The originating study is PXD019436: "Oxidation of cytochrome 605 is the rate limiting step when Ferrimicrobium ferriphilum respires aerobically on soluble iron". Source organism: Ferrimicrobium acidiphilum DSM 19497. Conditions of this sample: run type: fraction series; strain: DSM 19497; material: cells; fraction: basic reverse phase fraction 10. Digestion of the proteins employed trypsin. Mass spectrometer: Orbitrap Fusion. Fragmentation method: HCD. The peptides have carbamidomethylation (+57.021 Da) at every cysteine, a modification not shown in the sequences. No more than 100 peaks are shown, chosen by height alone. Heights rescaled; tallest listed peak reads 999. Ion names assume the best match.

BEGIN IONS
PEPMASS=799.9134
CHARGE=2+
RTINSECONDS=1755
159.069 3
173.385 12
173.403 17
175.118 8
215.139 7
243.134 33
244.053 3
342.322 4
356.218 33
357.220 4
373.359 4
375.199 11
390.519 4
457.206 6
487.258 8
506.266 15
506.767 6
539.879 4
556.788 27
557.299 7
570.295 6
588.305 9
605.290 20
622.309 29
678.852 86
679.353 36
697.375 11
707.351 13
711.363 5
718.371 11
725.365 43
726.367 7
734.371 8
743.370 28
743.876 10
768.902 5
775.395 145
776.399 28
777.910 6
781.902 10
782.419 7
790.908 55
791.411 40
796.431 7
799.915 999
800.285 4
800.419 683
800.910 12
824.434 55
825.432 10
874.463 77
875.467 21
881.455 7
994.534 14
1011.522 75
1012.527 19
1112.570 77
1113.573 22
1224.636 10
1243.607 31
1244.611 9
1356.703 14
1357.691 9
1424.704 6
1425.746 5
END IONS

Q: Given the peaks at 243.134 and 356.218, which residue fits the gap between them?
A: Difference 113.084, in line with leucine or isoleucine (L/I) (residue mass 113.084).

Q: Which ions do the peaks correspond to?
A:
| m/z | ion |
|---|---|
| 175.118 | y1 |
| 375.199 | y3 |
| 605.290 | y5 |
| 718.371 | y6 |
| 775.395 | y7 |
| 874.463 | y8 |
| 1011.522 | y9 |
| 506.266 | y9 2+ |
| 1112.570 | y10 |
| 556.788 | y10 2+ |
| 1243.607 | y11 |
| 622.309 | y11 2+ |
| 1356.703 | y12 |
| 678.852 | y12 2+ |
| 743.370 | y13 2+ |
| 243.134 | b2 |
| 356.218 | b3 |
| 487.258 | b4 |
| 588.305 | b5 |
| 725.365 | b6 |
| 824.434 | b7 |
| 881.455 | b8 |
| 994.534 | b9 |
| 1224.636 | b11 |
| 1424.704 | b13 |
| 734.371 | y13-H2O 2+ |
| 570.295 | b5-H2O |
| 707.351 | b6-H2O |
| 215.139 | a2 |
| 697.375 | a6 |
| 790.908 | parent-H2O 2+ |
| 799.915 | parent 2+ |
| 357.220 | b3 iso1 |
| 506.767 | y9 2+ iso1 |
| 679.353 | y12 2+ iso1 |
| 726.367 | b6 iso1 |
| 743.876 | y13 2+ iso1 |
| 776.399 | y7 iso1 |
| 791.411 | parent-H2O 2+ iso1 |
| 800.419 | parent 2+ iso1 |
| 825.432 | b7 iso1 |
| 875.467 | y8 iso1 |
| 1012.527 | y9 iso1 |
| 1113.573 | y10 iso1 |
| 1244.611 | y11 iso1 |

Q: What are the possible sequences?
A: IELMTHVGLTEAER
Est. probability: 0.99